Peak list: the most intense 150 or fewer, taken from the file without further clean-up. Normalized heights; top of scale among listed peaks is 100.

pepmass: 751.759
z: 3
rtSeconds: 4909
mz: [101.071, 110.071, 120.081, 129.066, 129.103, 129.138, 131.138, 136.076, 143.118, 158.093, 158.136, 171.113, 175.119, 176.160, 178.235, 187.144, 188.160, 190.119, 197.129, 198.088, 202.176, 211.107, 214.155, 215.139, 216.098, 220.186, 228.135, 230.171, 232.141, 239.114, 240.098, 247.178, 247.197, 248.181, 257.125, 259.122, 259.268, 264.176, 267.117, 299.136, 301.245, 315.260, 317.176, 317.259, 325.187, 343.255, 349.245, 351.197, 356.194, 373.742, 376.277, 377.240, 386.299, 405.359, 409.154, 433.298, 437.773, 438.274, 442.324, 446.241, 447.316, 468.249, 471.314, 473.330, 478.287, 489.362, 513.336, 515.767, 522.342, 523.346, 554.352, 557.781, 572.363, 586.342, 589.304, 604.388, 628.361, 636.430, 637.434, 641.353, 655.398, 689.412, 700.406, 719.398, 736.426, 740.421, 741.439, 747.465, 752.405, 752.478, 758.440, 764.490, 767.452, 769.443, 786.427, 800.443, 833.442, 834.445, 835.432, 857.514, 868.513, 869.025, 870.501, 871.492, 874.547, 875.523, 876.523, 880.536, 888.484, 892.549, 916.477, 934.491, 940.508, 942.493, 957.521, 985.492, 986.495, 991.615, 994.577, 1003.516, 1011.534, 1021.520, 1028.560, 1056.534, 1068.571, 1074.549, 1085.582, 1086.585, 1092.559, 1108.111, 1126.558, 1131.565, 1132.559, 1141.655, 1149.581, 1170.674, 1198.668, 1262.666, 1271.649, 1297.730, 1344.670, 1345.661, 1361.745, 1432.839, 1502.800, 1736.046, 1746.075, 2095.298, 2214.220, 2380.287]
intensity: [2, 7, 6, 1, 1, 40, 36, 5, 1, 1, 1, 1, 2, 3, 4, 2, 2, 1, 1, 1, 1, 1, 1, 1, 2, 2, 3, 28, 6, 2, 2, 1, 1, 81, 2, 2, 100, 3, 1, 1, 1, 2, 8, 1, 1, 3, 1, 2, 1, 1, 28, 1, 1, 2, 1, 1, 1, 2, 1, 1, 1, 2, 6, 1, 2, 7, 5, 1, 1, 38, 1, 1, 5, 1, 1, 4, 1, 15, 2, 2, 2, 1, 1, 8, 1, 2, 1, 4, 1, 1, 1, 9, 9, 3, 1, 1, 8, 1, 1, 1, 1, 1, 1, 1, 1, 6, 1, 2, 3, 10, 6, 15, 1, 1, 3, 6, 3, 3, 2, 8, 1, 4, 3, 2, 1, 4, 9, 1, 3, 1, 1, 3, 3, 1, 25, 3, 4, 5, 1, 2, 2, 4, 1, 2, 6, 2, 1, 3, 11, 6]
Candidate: [TMT6plex]-IQTM[Oxidation]NTSAGLVQQIFK[TMT6plex] (very strong, 99%)
Source protein: UPF0699 transmembrane protein YdbT (ydbT, P96616); Protein positions: 98-113
Peak annotations: 101.071 [imm. Q]; 120.081 [imm. F]; 129.138 [tag reporter]; 131.138 [tag reporter]; 198.088 [SAG-H2O internal]; 216.098 [SAG internal]; 230.171 [cleaved tag]; 315.260 [a1]; 343.255 [b1]; 356.194 [VQQ internal]; 376.277 [y1]; 471.314 [b2]; 523.346 [y2]; 554.352 [b3-H2O]; 572.363 [b3]; 636.430 [y3]; 637.434 [y3 iso1]; 655.398 [b4-CH4SO]; 719.398 [b4]; 747.465 [y4-NH3]; 764.490 [y4]; 769.443 [b5-CH4SO]; 833.442 [b5]; 834.445 [b5 iso1]; 875.523 [y5-NH3]; 876.523 [y5-NH3 iso1]; 892.549 [y5]; 916.477 [b6-H2O]; 934.491 [b6]; 957.521 [b7-CH4SO]; 991.615 [y6]; 1003.516 [b7-H2O]; 1021.520 [b7]; 1028.560 [b8-CH4SO]; 1074.549 [b8-H2O]; 1085.582 [b9-CH4SO]; 1086.585 [b9-CH4SO iso1]; 1092.559 [b8]; 1131.565 [b9-H2O]; 1132.559 [b9-NH3]; 1149.581 [b9]; 1198.668 [b10-CH4SO]; 1262.666 [b10]; 1297.730 [b11-CH4SO]; 1361.745 [b11]

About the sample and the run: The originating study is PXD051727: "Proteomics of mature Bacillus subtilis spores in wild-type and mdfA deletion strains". Organism of origin: Bacillus subtilis PY79. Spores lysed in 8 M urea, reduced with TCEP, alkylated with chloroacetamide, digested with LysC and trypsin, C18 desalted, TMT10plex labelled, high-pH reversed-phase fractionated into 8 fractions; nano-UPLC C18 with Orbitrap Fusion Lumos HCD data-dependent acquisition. Sample conditions: strain: PY79; material: mature spores; extract: high pH reversed-phase peptide fraction; fraction: 7. Peptides were produced with trypsin as the protease.